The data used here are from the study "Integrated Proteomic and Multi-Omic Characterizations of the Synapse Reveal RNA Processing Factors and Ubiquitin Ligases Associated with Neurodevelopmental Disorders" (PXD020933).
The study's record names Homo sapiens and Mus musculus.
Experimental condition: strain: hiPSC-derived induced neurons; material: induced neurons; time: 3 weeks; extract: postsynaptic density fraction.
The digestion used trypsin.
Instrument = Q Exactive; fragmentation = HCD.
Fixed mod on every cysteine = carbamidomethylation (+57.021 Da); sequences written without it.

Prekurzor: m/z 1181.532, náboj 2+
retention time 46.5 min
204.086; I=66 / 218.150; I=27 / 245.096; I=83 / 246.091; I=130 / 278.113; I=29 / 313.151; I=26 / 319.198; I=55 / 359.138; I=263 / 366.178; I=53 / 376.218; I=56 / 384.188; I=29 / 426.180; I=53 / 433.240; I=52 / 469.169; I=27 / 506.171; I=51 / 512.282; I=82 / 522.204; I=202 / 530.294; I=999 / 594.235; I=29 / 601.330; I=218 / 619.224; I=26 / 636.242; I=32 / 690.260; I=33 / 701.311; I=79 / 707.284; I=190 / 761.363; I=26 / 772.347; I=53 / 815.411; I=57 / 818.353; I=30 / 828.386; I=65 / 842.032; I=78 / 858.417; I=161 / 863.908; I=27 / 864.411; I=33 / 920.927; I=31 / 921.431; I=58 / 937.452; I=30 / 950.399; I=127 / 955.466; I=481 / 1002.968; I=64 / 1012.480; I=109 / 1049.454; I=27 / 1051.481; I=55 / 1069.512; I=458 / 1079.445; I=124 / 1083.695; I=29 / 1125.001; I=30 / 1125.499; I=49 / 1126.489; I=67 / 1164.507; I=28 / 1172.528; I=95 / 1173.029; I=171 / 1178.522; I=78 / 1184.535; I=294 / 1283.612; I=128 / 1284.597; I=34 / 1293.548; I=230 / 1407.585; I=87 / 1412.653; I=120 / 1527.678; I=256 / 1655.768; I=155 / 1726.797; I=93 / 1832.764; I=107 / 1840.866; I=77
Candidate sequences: {"[Acetyl]-AMNYNAKDEVDGGPPCAPGGTAK": 0.99}
Modified residues: acetylation on the N-terminus
Elemental formula: C98H152N28O36S2
Calculated mass: 2361.0365 Da
Share of listed intensity explained: 89%
From protein: Cell cycle control protein 50A (TMEM30A, Q9NV96)
Position in protein: 2-24
Taxon: Homo sapiens
Ions assigned: y6 at 530.294 | y10 at 955.466 | y12 at 1069.512 | y13 at 1184.535 | b3 at 359.138 | y16 at 1527.678 | b11 at 1293.548 | y7 at 601.330 | b4 at 522.204 | b6 at 707.284 | precursor-NH3^2+ at 1173.029 | y9 at 858.417 | y17 at 1655.768 | internal MN at 246.091 | y14 at 1283.612 | b8 at 950.399 | b9 at 1079.445 | y15 at 1412.653 | y11 at 1012.480 | b17 at 1832.764 | precursor-H2O^2+ at 1172.528 | y18 at 1726.797 | b13 at 1407.585 | b2 at 245.096 | y6-H2O at 512.282 | b10 at 1178.522 | y19 at 1840.866 | y17^2+ at 828.386 | y19^2+ 13C at 921.431 | y4 at 376.218 | y3 at 319.198 | internal PPCA at 426.180 | y5 at 433.240 | y22^2+ 13C at 1125.499 | y18^2+ 13C at 864.411 | b6-NH3 at 690.260 | b5 at 636.242 | y19^2+ at 920.927 | y22^2+ at 1125.001 | b7-NH3 at 818.353 | y10-H2O at 937.452 | internal PGGTA at 384.188 | internal NY at 278.113 | y2 at 218.150 | y18^2+ at 863.908 | internal PGGT at 313.151 | b5-NH3 at 619.224 | y8 at 761.363